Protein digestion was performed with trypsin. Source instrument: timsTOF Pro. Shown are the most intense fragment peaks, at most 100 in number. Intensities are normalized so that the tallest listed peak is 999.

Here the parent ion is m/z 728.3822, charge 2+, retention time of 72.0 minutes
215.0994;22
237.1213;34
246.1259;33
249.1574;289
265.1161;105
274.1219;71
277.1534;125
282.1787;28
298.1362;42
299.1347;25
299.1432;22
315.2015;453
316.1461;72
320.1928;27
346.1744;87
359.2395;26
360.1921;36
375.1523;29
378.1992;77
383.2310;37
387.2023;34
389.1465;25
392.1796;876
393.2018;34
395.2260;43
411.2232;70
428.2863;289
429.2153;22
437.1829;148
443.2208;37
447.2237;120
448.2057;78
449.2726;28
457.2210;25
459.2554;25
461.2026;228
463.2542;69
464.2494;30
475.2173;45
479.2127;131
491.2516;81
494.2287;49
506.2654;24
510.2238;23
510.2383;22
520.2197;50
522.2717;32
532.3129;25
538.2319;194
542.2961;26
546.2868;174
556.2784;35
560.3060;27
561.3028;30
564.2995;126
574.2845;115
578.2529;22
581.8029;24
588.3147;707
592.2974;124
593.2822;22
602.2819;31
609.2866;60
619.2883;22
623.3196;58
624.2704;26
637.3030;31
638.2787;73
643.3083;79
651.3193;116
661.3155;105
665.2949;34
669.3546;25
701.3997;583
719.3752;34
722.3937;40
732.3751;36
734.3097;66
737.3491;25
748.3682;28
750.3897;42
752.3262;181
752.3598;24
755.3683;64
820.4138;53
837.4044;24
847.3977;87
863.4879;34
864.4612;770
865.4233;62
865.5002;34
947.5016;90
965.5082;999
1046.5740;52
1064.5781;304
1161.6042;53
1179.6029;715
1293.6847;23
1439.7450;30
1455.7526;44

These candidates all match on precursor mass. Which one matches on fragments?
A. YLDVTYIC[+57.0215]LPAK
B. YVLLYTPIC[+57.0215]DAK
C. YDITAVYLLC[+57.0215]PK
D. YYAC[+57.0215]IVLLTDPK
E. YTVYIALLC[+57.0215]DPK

A, i.e. YLDVTYIC[+57.0215]LPAK. b and y ions matched to peaks: 12 for A, 0 for B, 2 for C, 0 for D and 1 for E.

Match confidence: almost certain
Fragment annotation:
315.2015 → y3
428.2863 → y4
588.3147 → y5
701.3997 → y6
864.4612 → y7
965.5082 → y8
1064.5781 → y9
1179.6029 → y10
277.1534 → b2
392.1796 → b3
491.2516 → b4
592.2974 → b5
947.5016 → y8-H2O
1046.5740 → y9-H2O
574.2845 → b5-H2O
737.3491 → b6-H2O
249.1574 → a2
463.2542 → a4
564.2995 → a5
719.3752 → precursor-H2O(2+)
1455.7526 → precursor
237.1213 → internal TY-CO
246.1259 → internal IC[+57.0215]-CO
265.1161 → internal TY
274.1219 → internal IC[+57.0215]
282.1787 → internal LPA
360.1921 → internal TYI-H2O
378.1992 → internal TYI
387.2023 → internal IC[+57.0215]L
437.1829 → internal YIC[+57.0215]
479.2127 → internal DVTY
538.2319 → internal TYIC[+57.0215]